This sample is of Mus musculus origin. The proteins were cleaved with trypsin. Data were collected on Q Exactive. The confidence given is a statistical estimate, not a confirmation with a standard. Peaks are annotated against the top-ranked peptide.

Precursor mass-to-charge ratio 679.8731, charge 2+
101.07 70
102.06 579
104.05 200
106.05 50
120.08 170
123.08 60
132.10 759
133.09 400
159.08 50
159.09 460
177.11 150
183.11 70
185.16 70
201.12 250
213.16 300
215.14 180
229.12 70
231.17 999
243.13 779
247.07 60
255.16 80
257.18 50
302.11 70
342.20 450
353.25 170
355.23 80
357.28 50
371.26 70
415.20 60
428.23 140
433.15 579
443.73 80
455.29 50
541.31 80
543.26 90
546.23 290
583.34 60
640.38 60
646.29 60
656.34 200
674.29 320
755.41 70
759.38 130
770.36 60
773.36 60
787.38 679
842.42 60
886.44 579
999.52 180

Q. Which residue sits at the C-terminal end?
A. L/I, leucine or isoleucine.

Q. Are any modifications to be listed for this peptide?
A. No, there is none to report.

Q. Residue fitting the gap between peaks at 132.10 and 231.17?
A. That is a gap of 99.07, so it matches valine (V) (residue mass 99.07).

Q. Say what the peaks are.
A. 101.07: Q immonium; 102.06: E immonium; 104.05: M immonium; 132.10: y1; 159.09: W immonium; 201.12: int. EV-CO; 213.16: y2-H2O; 215.14: int. LE-CO; 229.12: int. EV; 231.17: y2; 243.13: int. LE; 247.07: b2; 302.11: int. DW; 342.20: y3-H2O; 355.23: int. LQL; 415.20: int. DWL; 428.23: int. WLQ; 433.15: b3; 455.29: y4-H2O; 541.31: int. WLQL; 543.26: int. DWLQ; 546.23: b4; 674.29: b5; 759.38: a6; 770.36: b6-NH3; 787.38: b6; 886.44: b7; 999.52: b8

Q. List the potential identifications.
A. MDWLQLVLEVL [almost certain]

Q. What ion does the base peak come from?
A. The signal at m/z 231.17 is annotated y2: the last 2 residues (VL), charge 1+.

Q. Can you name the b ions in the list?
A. b2, b3, b4, b5, b6, b7 and b8.